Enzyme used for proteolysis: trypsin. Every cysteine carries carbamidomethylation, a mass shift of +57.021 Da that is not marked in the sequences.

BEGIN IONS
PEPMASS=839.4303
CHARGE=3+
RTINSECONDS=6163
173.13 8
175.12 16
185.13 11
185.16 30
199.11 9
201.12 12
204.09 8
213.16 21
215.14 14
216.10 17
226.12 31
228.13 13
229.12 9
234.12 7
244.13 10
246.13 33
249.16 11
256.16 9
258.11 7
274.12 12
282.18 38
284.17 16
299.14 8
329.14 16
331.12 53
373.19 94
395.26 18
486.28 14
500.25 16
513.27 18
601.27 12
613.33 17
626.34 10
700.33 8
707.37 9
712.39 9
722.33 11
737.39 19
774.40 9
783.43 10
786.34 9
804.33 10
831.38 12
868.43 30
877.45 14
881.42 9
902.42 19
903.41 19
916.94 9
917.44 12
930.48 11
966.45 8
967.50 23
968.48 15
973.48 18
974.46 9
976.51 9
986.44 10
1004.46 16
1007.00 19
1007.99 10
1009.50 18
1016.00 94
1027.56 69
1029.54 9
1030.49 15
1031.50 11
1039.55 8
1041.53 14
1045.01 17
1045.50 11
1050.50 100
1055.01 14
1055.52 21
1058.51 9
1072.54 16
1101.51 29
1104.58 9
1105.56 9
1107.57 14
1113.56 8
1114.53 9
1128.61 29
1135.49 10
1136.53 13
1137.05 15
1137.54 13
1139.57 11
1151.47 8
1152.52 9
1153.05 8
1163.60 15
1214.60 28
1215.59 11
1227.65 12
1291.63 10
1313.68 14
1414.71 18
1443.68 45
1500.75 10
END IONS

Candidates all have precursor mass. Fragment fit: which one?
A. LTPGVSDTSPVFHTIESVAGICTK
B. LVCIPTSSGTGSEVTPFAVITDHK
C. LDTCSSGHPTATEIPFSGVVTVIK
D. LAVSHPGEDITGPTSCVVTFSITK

B; LVCIPTSSGTGSEVTPFAVITDHK.

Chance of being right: 99%
Assignments: y(2) at 284.17 | y(4) at 500.25 | y(5) at 613.33 | y(6) at 712.39 | y(7) at 783.43 | y(9) at 1027.56 | y(10) at 1128.61 | y(11) at 1227.65 | y(14) at 1500.75 | y(18)(2+) at 916.94 | y(20)(2+) at 1016.00 | y(21)(2+) at 1072.54 | b(2) at 213.16 | b(3) at 373.19 | b(4) at 486.28 | y(20)-H2O(2+) at 1007.00 | b(11)-H2O at 1055.52 | a(2) at 185.16 | y(18)(2+) isotope at 917.44
Probable second peptide in the scan: TNDVAGDGTTTATVLAQAMVHEGMK, charge 3, m/z 840.07; its peaks: b(2) at 216.10 | b(3) at 331.12 | y(5) at 601.27 | y(7) at 831.38 | y(8) at 902.42 | y(10) at 1101.51 | y(11) at 1214.60 | y(13) at 1414.71